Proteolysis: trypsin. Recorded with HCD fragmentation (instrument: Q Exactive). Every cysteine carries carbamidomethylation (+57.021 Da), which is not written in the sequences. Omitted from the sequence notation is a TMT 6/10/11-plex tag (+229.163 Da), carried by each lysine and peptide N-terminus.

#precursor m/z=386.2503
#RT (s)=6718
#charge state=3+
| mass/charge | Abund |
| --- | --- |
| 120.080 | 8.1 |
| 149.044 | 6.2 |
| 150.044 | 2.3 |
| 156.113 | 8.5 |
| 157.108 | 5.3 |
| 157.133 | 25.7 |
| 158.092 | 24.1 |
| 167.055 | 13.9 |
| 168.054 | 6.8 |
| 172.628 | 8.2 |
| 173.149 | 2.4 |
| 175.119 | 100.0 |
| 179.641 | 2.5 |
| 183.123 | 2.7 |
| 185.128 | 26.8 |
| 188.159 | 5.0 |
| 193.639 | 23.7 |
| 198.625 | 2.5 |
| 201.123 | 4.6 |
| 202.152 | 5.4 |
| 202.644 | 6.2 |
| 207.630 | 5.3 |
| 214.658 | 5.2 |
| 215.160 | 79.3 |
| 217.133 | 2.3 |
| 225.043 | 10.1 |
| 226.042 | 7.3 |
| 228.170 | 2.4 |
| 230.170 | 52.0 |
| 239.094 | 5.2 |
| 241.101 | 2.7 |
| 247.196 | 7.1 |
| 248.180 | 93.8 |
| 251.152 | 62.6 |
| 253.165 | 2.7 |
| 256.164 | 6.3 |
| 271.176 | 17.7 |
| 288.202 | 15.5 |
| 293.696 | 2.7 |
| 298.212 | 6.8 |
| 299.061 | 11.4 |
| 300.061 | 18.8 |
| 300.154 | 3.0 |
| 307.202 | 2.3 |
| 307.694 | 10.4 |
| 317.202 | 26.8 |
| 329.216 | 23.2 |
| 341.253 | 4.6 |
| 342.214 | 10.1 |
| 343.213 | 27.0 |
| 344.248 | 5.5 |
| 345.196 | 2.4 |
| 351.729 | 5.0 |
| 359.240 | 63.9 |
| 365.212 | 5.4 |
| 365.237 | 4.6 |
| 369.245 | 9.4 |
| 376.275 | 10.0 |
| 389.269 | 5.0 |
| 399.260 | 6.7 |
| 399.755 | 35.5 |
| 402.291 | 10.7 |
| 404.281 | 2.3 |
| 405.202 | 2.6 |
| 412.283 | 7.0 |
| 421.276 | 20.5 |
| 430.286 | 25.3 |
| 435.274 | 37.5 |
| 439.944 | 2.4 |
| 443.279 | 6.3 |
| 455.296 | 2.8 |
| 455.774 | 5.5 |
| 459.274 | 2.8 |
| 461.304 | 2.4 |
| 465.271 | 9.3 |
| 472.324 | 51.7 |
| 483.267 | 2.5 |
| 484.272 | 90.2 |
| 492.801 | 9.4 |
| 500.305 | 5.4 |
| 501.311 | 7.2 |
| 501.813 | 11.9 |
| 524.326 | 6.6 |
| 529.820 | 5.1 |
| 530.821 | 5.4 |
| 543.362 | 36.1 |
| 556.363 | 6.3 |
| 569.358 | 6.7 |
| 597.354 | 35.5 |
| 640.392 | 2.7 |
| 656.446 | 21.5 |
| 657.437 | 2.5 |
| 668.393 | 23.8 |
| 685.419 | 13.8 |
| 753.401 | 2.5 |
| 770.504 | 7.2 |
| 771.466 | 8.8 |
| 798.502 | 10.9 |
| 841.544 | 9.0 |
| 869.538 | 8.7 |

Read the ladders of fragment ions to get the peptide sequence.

With m/z 386.2503 and charge 3+, the precursor has a neutral mass of 1155.729 Da.

The y ions, taken from the C-terminus, build up from water plus a proton (19.018):
y1 175.119: +156.101 = R
y2 288.202: +113.083 = L/I
y3 359.240: +71.038 = A
y4 472.324: +113.084 = L/I
y ion 771.466: +299.142 = an unresolved gap
From: last y ion; to: whole peptide (MH+); difference: 385.27 = R with the terminal +229.16

With a proton (1.007) as the starting point, the b ladder from the N-terminus reads:
b ion 685.419: +684.412 = an unresolved gap
b ion 798.502: +113.083 = L/I
b ion 869.538: +71.036 = A
Remainder from the last b ion to MH+ minus water: 269.19 = perhaps L/I + R (order unknown)

That gives R<299.142>LALR; these steps do not settle the rest. L stands for leucine or isoleucine, which have the same mass.

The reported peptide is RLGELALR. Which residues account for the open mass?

Gap 299.142 -> LGE (299.148)
Its calculated mass is 1155.729 Da, and the precursor gives 1155.729.

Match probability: 0.98
Peak labels: y_1 175.12, y_3 359.24, tag ion 230.17, y_4 472.32, b_6^2+ 435.27, b_5^2+ 399.76, b_4^2+ 343.21, y_1-17 158.09, b_4-17 668.39, b_1^2+ 193.64, y_2-17 271.18, y_2 288.20, b_4 685.42, b_5 798.50, y_3-17 342.21, a_6 841.54, y_7 771.47, b_6 869.54, a_5 770.50, int. LAL 298.21, y_1-18 157.11, int. LGE 300.15, y_4-17 455.30